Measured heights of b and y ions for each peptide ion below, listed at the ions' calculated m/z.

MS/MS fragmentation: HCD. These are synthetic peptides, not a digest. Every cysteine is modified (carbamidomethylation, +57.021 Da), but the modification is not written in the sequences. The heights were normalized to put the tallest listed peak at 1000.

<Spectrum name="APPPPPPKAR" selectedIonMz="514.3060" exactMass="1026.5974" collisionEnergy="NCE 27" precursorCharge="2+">
<mz>169.097 266.150 333.208 381.735 430.261 478.787 665.409 762.462 859.515</mz>
<intensity>388 97 110 146 1000 453 112 274 927</intensity>
<assignment>"b2" "b3" "y6^2" "y7^2" "y8^2" "y9^2" "y6" "y7" "y8"</assignment>
</Spectrum>

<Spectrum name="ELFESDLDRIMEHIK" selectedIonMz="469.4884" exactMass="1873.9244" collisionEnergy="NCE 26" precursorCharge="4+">
<mz>147.113 243.134 260.197 329.173 385.550 390.202 397.256 423.892 452.903 463.766 495.917 521.279 526.298 544.940 577.821 606.277 635.335 657.339 678.851 743.372 816.906</mz>
<intensity>63 72 77 12 55 13 45 45 299 108 35 335 70 335 501 11 336 84 1000 345 14</intensity>
<assignment>"y1" "b2" "y2" "y5^2" "y9^3" "b3" "y3" "y10^3" "y11^3" "y7^2" "y12^3" "y8^2" "y4" "y13^3" "y9^2" "b5" "y10^2" "y5" "y11^2" "y12^2" "y13^2"</assignment>
</Spectrum>

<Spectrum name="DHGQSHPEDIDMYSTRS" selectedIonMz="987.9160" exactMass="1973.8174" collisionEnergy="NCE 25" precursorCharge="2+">
<mz>253.093 438.173 450.231 525.205 662.264 725.817 744.334 859.361 861.873 930.402 972.445 1003.386 1116.470 1231.497 1313.568 1450.627</mz>
<intensity>66 65 54 100 281 38 148 49 366 1000 86 63 37 78 321 43</intensity>
<assignment>"b2" "b4" "y4" "b5" "b6" "y12^2" "y6" "y7" "y15^2" "y16^2" "y8" "b9" "b10" "b11" "y11" "y12"</assignment>
</Spectrum>

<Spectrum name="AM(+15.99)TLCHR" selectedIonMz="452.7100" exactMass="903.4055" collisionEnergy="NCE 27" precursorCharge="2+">
<mz>175.119 219.080 312.178 320.127 343.674 417.191 472.209 585.293 686.340</mz>
<intensity>157 206 127 107 184 290 323 363 1000</intensity>
<assignment>"y1" "b2" "y2" "b3" "y5^2" "y6^2" "y3" "y4" "y5"</assignment>
</Spectrum>

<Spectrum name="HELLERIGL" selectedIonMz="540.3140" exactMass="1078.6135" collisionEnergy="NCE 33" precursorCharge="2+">
<mz>132.102 189.123 267.109 302.207 380.193 389.714 446.256 458.309 474.767 493.277 587.351 622.320 700.435 778.421 813.519 942.562 948.526</mz>
<intensity>16 28 644 9 95 84 26 78 45 39 142 20 341 8 1000 705 5</intensity>
<assignment>"y1" "y2" "b2" "y3" "b3" "b6^2" "b7^2" "y4" "b8^2" "b4" "y5" "b5" "y6" "b6" "y7" "y8" "b8"</assignment>
</Spectrum>

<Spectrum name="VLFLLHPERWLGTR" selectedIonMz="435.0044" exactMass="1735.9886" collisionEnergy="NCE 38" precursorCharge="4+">
<mz>175.119 213.160 276.167 333.188 338.854 360.228 384.540 394.730 446.272 459.251 507.778 508.953 576.307 632.352 632.849 689.391 762.925 788.453 917.495 1014.548</mz>
<intensity>168 69 9 59 9 6 96 86 36 46 1000 7 399 95 475 294 90 19 7 46</intensity>
<assignment>"y1" "b2" "y2" "y3" "y8^3" "b3" "y9^3" "y6^2" "y4" "y7^2" "y8^2" "y12^3" "y9^2" "y5" "y10^2" "y11^2" "y12^2" "y6" "y7" "y8"</assignment>
</Spectrum>

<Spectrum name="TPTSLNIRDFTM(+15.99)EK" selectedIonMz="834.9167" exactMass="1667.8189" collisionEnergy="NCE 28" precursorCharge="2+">
<mz>147.113 199.108 276.155 387.187 423.191 524.238 614.314 671.307 685.343 697.343 735.867 761.864 784.393 942.435 998.527 1145.595 1169.562 1246.643 1282.646 1369.678 1393.678 1470.726 1522.721</mz>
<intensity>476 410 344 173 246 203 231 446 310 262 824 716 1000 148 574 349 479 308 254 377 272 254 336</intensity>
<assignment>"y1" "b2" "y2" "b4" "y3" "y4" "b6" "y5" "y11^2" "b12^2" "y12^2" "b13^2" "y13^2" "y7" "b9" "b10" "y9" "b11" "y10" "y11" "b12" "y12" "b13"</assignment>
</Spectrum>

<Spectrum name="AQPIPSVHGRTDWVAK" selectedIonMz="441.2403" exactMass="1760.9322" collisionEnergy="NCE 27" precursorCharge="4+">
<mz>147.113 200.103 218.150 317.218 419.223 451.574 466.751 489.269 503.298 521.619 535.281 584.815 628.331 676.857 719.372 733.399 932.495</mz>
<intensity>48 130 30 12 7 166 6 9 29 25 26 21 43 1000 6 37 10</intensity>
<assignment>"y1" "b2" "y2" "y3" "y11^3" "y12^3" "y8^2" "y13^3" "y4" "y14^3" "y9^2" "y10^2" "y11^2" "y12^2" "y6" "y13^2" "y8"</assignment>
</Spectrum>

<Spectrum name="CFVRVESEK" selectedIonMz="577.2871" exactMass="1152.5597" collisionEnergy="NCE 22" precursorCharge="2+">
<mz>147.113 276.155 308.106 363.187 396.197 407.175 439.713 492.230 497.272 504.234 563.276 591.298 662.344 747.400 791.387 846.468 878.419 1007.461</mz>
<intensity>732 131 166 776 53 54 43 56 62 224 77 107 113 86 608 190 227 1000</intensity>
<assignment>"y1" "y2" "b2" "y3" "b6^2" "b3" "b7^2" "y4" "y8^2" "b8^2" "b4" "y5" "b5" "y6" "b6" "y7" "b7" "b8"</assignment>
</Spectrum>

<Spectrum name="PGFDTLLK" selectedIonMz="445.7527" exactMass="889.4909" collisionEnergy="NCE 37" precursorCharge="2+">
<mz>147.113 155.081 260.197 302.150 373.281 417.177 474.329 518.225 589.356 631.309 736.424 793.445</mz>
<intensity>1000 709 693 213 142 652 280 166 75 75 110 560</intensity>
<assignment>"y1" "b2" "y2" "b3" "y3" "b4" "y4" "b5" "y5" "b6" "y6" "y7"</assignment>
</Spectrum>

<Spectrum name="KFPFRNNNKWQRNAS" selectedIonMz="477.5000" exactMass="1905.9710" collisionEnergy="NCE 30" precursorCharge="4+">
<mz>106.050 177.087 276.171 381.188 444.904 445.236 447.231 452.743 502.257 509.764 512.259 544.610 559.279 573.812 575.290 577.638 593.633 601.317 616.300 694.351 761.369 767.885 816.411 889.464 1018.522</mz>
<intensity>31 6 32 29 5 20 38 3 6 25 14 1000 10 14 107 5 397 8 5 4 86 17 18 5 6</intensity>
<assignment>"y1" "y2" "b2" "y6^2" "b10^3" "y7^2" "y4" "b7^2" "y8^2" "b8^2" "y12^3" "y13^3" "y9^2" "b9^2" "y5" "b13^3" "y14^3" "b14^3" "y10^2" "y11^2" "y6" "y12^2" "y13^2" "y7" "b8"</assignment>
</Spectrum>

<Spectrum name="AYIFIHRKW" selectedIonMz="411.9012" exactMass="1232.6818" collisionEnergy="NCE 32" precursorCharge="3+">
<mz>205.097 235.108 313.680 370.222 443.756 489.293 500.298 581.830 626.352 739.436 886.505</mz>
<intensity>151 68 340 280 622 188 263 59 1000 723 616</intensity>
<assignment>"y1" "b2" "y4^2" "y5^2" "y6^2" "y3" "y7^2" "y8^2" "y4" "y5" "y6"</assignment>
</Spectrum>

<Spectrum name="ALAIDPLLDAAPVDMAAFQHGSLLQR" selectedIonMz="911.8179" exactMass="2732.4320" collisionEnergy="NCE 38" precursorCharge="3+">
<mz>175.119 185.128 256.166 303.178 369.250 416.262 484.277 529.346 581.329 614.333 616.378 673.399 679.854 737.367 810.458 835.428 870.946 906.465 938.517 1085.585 1156.622 1227.659 1358.700 1473.727 1572.795 1669.848 1740.885</mz>
<intensity>243 1000 256 58 406 81 69 86 51 62 68 281 55 52 320 244 99 68 188 244 224 211 279 166 58 484 69</intensity>
<assignment>"y1" "b2" "b3" "y2" "b4" "y3" "b5" "y4" "b6" "y11^2" "y5" "y6" "y12^2" "y13^2" "y7" "y15^2" "y16^2" "y17^2" "y8" "y9" "y10" "y11" "y12" "y13" "y14" "y15" "y16"</assignment>
</Spectrum>